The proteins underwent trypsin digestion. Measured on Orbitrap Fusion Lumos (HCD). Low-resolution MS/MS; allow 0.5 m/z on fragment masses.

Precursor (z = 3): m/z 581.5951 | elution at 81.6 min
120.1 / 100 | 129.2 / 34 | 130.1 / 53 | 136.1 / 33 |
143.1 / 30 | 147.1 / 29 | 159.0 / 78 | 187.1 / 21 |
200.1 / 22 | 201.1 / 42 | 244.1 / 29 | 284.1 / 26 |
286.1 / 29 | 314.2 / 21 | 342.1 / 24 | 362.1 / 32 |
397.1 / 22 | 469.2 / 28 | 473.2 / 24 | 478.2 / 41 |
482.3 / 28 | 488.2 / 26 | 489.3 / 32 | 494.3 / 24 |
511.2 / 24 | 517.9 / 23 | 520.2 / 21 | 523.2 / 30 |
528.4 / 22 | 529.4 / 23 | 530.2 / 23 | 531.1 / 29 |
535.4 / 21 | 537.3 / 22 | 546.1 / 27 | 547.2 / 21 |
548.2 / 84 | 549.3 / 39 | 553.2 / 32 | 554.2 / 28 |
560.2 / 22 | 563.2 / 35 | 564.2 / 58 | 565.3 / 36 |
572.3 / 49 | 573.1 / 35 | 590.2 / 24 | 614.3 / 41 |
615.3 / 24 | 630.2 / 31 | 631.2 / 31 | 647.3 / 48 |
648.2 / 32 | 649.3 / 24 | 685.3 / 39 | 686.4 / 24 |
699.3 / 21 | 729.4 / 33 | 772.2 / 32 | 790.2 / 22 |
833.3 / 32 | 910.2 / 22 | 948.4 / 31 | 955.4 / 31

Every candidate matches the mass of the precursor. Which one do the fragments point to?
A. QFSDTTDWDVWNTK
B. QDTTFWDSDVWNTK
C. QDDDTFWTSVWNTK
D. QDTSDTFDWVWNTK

QDTSDTFDWVWNTK, candidate D. The number of matched b and y ions is 6 for A, 7 for B, 6 for C and 10 for D.

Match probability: 99%
Assigned peaks: 147.1 -> y1; 362.1 -> y3; 548.2 -> y4; 647.3 -> y5; 833.3 -> y6; 948.4 -> y7; 244.1 -> b2; 910.2 -> b8; 631.2 -> b6-17; 120.1 -> imm. F; 159.0 -> imm. W; 549.3 -> y4 M+1